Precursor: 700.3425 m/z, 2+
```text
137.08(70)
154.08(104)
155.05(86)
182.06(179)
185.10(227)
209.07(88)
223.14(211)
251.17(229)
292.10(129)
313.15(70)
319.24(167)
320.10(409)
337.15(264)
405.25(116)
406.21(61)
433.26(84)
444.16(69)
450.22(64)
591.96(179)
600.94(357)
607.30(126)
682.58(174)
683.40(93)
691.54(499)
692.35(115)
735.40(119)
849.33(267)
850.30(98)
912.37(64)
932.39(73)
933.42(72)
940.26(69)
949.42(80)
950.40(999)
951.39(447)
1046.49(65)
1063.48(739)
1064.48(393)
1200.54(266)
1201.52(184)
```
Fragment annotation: 185.10 -> y1+ | 313.15 -> y2+ | 444.16 -> y3+ | 607.30 -> y4+ | 735.40 -> y5+ | 849.33 -> y6+ | 950.40 -> y7+ | 1063.48 -> y8+ | 1200.54 -> y9+ | 600.94 -> y9++ | 337.15 -> b3+ | 450.22 -> b4+ | 932.39 -> y7-H2O+ | 1046.49 -> y8-NH3+ | 591.96 -> y9-H2O++ | 182.06 -> b2-H2O+ | 319.24 -> b3-H2O+ | 320.10 -> b3-NH3+ | 433.26 -> b4-NH3+ | 691.54 -> precursor-H2O++ | 850.30 -> y6+ M+1 | 951.39 -> y7+ M+1 | 1064.48 -> y8+ M+1 | 1201.52 -> y9+ M+1
Ranking:
#1 QAHLTNQYMQR[Label:13C(6)15N(4)] - 0.99
PTMs: a heavy SILAC label on R11 | Elemental formula: C52[13C]6H92N16[15N]4O18S | Precursor error: +0.2 ppm | Cleavages seen: 9 of 10 | Residues whose order the peaks leave open: Q1-A2

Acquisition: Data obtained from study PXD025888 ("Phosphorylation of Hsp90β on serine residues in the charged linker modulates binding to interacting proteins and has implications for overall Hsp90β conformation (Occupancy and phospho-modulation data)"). Sampled organism(s): Homo sapiens. Instrument | Orbitrap Fusion. The fragment scans are low resolution (about ±0.5 m/z).